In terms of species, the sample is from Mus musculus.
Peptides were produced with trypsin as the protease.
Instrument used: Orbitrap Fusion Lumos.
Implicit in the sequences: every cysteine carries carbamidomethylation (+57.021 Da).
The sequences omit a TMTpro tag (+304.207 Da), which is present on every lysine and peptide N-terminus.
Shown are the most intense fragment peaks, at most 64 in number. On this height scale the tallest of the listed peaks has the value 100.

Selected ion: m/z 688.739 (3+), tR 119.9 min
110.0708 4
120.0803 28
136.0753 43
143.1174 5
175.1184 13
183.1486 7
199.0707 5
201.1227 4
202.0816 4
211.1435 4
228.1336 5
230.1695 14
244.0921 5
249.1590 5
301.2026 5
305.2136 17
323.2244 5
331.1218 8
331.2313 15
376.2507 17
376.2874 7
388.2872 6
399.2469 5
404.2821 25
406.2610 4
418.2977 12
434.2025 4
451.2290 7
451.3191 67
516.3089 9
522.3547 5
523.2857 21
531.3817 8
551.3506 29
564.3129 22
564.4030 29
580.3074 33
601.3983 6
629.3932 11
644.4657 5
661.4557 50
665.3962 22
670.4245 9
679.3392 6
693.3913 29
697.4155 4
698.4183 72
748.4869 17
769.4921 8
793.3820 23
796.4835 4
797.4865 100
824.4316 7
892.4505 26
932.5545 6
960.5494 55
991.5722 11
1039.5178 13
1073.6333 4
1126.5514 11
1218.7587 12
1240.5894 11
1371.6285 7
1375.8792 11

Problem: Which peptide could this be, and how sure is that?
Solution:
1. VFFVYIGGESPLK	99%

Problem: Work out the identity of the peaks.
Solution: immonium F 120.0803; immonium Y 136.0753; int. PL-CO 183.1486; int. PL 211.1435; int. IGG 228.1336; int. GGE 244.0921; cleaved tag 305.2136; int. GGES 331.1218; y3++ 331.2313; a1 376.2874; b1 404.2821; y1 451.3191; b2 551.3506; y2 564.4030; y3 661.4557; a3 670.4245; b3 698.4183; y4 748.4869; a4 769.4921; b4 797.4865; a5 932.5545; b5 960.5494; y7 991.5722; b6 1073.6333

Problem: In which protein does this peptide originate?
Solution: Protein disulfide-isomerase TMX3 (Tmx3, Q8BXZ1), residues 155 to 167.

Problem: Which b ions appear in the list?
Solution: b1, b2, b3, b4, b5 and b6.

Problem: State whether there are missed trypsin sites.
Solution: No missed sites.

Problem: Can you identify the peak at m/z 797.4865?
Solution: m/z 797.4865: b4, the first 4 residues (VFFV), charge 1+.